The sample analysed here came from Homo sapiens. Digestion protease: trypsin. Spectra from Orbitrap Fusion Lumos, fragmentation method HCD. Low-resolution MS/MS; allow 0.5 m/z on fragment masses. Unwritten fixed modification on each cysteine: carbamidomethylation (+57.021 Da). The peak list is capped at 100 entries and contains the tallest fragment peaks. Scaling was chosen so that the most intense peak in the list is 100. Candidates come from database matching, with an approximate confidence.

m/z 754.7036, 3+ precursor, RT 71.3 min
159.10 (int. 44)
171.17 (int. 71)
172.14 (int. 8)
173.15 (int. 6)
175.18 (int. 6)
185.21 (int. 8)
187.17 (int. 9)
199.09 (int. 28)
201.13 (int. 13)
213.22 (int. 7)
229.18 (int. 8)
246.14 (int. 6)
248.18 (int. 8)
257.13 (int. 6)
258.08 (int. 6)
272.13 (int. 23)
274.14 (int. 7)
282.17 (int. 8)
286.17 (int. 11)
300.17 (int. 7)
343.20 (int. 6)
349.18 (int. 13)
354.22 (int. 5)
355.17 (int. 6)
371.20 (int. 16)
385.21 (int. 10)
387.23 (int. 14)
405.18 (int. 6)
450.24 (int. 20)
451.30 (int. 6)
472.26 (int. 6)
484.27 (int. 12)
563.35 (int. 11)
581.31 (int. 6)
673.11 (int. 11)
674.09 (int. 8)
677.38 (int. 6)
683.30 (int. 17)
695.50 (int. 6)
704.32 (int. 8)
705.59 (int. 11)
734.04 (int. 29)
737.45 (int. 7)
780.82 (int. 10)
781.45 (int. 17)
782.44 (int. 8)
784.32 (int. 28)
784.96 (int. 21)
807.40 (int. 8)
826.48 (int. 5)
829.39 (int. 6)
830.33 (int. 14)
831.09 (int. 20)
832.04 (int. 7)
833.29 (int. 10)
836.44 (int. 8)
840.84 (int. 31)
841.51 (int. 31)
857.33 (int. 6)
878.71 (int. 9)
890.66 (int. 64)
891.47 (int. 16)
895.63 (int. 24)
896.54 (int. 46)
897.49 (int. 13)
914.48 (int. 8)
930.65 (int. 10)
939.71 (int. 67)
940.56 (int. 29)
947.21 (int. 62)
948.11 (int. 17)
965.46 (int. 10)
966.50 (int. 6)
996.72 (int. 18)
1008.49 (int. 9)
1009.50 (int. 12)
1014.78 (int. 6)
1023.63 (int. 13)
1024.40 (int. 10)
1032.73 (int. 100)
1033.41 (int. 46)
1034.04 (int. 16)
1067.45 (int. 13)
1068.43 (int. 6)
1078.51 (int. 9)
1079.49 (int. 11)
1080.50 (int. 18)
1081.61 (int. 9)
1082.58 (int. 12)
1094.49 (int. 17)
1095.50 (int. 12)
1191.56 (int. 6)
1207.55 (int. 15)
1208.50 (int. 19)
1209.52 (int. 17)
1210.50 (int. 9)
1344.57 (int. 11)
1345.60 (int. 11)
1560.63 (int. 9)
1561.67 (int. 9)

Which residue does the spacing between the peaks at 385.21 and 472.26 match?
The two peaks differ by 87.05; this matches serine (S), residue mass 87.03.

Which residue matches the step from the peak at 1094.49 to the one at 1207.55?
The separation is 113.06, consistent with leucine or isoleucine (L/I) at residue mass 113.08.

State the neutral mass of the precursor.
Take the m/z, subtract 1.00728, multiply what remains by 3, and you get 2261.089 Da.

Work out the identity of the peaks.
159.10 Imm-W; 171.17 a2; 175.18 y3++; 199.09 b2; 248.18 y2; 282.17 y5++; 349.18 y3; 385.21 b3; 450.24 y4; 451.30 y4 13C; 472.26 b4; 563.35 y5; 673.11 y11++; 737.45 y12++; 780.82 y13++; 784.96 b13-H2O++; 830.33 y14++; 836.44 y7; 841.51 b14-H2O++; 930.65 y16-H2O++; 939.71 y16++; 965.46 y8; 966.50 y8 13C; 1023.63 y17-H2O++; 1032.73 y17++; 1094.49 y9; 1095.50 y9 13C; 1207.55 y10; 1344.57 y11; 1345.60 y11 13C; 1560.63 y13; 1561.67 y13 13C

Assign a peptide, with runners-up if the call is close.
VVWSMVSEHLEECIITTTK
Match probability: 0.90

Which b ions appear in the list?
b2, b3 and b4.